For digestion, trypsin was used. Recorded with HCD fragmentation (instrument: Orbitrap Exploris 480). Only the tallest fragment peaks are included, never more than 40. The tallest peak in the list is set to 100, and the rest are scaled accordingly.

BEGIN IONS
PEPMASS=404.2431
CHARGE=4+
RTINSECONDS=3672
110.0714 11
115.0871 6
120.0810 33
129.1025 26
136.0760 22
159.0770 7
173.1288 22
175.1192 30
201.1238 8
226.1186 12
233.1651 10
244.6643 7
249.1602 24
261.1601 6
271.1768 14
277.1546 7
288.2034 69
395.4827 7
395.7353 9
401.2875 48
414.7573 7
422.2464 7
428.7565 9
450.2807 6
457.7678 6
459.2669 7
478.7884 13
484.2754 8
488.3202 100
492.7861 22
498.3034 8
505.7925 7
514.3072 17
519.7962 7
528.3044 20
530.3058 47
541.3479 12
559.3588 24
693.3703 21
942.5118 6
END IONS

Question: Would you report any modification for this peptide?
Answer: No, nothing to report.

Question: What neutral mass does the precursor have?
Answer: 1612.943 Da. Working: subtract the proton mass 1.00728 from the m/z, then multiply by 4.

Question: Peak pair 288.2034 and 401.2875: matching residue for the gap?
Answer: The two peaks differ by 113.0841; this matches leucine or isoleucine (L/I), residue mass 113.0841.

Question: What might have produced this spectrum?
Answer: {"KNKPQFLAGAASLLR": 0.99}

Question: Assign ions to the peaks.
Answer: 175.1192 y_1, 288.2034 y_2, 401.2875 y_3, 488.3202 y_4, 244.6643 y_4^2+, 559.3588 y_5, 428.7565 b_7^2+, 492.7861 b_9^2+, 528.3044 b_10^2+, 271.1768 y_2-NH3, 541.3479 y_5-H2O, 226.1186 b_2-NH3, 450.2807 b_4-H2O, 484.2754 b_9-NH3^2+, 519.7962 b_10-NH3^2+, 159.0770 internal AS, 173.1288 internal SL-CO, 201.1238 internal SL, 233.1651 internal FL-CO, 261.1601 internal FL, 120.0810 imm. F

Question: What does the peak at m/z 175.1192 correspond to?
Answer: m/z 175.1192 is labelled y_1, which refers to the last residue (R), charge 1+.

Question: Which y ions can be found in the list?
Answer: y1, y2, y3, y4 and y5.